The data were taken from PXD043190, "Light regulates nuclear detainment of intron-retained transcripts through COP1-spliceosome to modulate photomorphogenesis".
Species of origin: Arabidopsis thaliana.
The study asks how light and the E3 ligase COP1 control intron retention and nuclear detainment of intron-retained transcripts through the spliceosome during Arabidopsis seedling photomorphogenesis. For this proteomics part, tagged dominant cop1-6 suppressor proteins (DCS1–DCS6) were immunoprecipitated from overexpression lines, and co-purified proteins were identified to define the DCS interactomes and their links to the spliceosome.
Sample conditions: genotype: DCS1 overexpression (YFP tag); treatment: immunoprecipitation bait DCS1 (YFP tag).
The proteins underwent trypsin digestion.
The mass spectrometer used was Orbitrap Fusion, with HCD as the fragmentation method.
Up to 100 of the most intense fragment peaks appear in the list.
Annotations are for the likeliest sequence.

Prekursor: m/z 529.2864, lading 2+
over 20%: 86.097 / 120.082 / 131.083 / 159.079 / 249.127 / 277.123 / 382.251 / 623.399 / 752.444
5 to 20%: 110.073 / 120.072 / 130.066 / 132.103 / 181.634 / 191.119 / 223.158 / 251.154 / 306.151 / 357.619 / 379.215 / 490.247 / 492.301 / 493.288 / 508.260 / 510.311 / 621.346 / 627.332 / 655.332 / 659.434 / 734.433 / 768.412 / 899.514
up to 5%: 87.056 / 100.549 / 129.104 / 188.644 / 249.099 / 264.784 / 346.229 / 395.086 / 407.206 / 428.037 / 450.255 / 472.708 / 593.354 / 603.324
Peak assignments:
- y1 +L, 132.103
- y3 +HL, 382.251
- y4 +Q, 510.311
- y5 +L, 623.399
- y6 +E, 752.444
- y7 +F, 899.514
- y7 2+, 450.255
- b2 +SA, 159.079
- b3 +F, 306.151
- b7 2+, 407.206
- y4-H2O, 492.301
- y4-NH3, 493.288
- y6-H2O, 734.433
- a2, 131.083
- internal HL-CO, 223.158
- internal FE-CO, 249.127
- internal HL, 251.154
- internal FE, 277.123
- internal LQH, 379.215
- internal ELQH, 508.260
- imm. L/I, 86.097
- imm. H, 110.073
- imm. F, 120.082
Putative peptide: SAFELQHLL, probability 0.99
Mods: none
Molecular formula: C49H76N12O14
Mass error: -2.0 ppm
Source protein: Protein disulfide-isomerase 2-3 (PDIL2-3, O48773)
Protein positions: 373-381
Organism: Arabidopsis thaliana
Precursor neutral mass: 1056.558 Da
Termini: one end was not made by the enzyme